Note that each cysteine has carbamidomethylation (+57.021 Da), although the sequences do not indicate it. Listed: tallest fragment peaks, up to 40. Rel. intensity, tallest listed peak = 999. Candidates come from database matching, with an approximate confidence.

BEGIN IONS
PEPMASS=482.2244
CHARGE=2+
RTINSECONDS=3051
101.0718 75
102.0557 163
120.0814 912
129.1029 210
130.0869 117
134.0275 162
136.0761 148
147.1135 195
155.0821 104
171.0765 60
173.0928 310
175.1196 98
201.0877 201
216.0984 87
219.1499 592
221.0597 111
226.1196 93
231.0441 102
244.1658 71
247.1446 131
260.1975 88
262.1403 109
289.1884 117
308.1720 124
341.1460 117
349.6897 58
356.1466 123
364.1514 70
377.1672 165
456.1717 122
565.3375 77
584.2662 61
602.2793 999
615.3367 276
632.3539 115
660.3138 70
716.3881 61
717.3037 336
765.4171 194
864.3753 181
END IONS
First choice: VFDPQN(deam)DK - 0.90; or VFDPQ(deam)NDK - 0.05
Positional isomers that this scan does not fully resolve.
Modifications: deamidation on N6
Chemical formula: C42H62N10O16
Precursor mass error: -0.3 ppm
Intensity explained: 60%
Bonds covered: 6 of 7
Order not shown by the fragments: P4-Q5
Peak assignments, assuming the first: y1 (147.1135) | y2 (262.1403) | y3 (377.1672) | y5 (602.2793) | y6 (717.3037) | y7 (864.3753) | b2 (247.1446) | y1-H2O (129.1029) | y1-NH3 (130.0869) | y5-H2O (584.2662) | a2 (219.1499) | int(PQ) (226.1196) | int(DPQ) (341.1460) | int(DPQN(deam)) (456.1717) | Q immonium (101.0718) | F immonium (120.0814)

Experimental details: Sample from Homo sapiens. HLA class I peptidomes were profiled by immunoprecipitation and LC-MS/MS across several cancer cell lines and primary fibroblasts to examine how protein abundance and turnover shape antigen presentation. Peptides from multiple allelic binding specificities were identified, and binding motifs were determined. Conditions of this sample: material: cells; extract: HLA class I bound peptides (immunoprecipitation); fraction: SCX fraction 1. Peptide fragmentation: HCD.